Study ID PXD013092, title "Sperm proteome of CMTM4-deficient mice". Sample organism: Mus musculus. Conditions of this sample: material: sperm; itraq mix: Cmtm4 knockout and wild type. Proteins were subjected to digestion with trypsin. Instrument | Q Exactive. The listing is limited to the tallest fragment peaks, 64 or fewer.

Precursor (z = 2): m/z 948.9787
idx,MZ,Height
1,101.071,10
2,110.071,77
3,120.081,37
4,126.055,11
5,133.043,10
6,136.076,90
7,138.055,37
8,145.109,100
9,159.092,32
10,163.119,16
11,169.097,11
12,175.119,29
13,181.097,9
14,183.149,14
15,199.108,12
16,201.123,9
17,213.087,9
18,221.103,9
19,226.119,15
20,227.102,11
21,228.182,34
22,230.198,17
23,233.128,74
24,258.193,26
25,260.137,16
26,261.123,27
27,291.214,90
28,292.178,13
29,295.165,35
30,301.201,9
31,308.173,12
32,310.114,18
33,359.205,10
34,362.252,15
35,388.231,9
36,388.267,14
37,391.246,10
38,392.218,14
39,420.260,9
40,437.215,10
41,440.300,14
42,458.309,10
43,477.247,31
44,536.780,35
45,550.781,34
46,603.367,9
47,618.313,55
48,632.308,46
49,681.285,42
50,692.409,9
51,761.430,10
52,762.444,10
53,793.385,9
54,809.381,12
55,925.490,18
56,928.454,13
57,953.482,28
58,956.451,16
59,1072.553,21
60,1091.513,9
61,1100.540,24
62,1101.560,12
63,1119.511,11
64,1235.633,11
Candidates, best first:
1) (+144.10)-YEEDK(+144.10)FYLEPYL | 99%
Molecular formula: C86[13C]6H129N15[15N]2O26
Matched intensity: 35%
Cleavages seen: 8 of 11
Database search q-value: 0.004
Protein's organism: Mus musculus
Cleavage: one end was not made by the enzyme
Residues whose order the peaks leave open: E3-D4, L8-E9, Y11-L12
Peaks accounted for:
120.081 → immonium F
136.076 → immonium Y
145.109 → cleaved tag
295.165 → y2
308.173 → b1
392.218 → y3
437.215 → b2
550.781 → b6++
632.308 → b7++
681.285 → b4
793.385 → b10-NH3++
925.490 → a5
953.482 → b5
1072.553 → a6
1100.540 → b6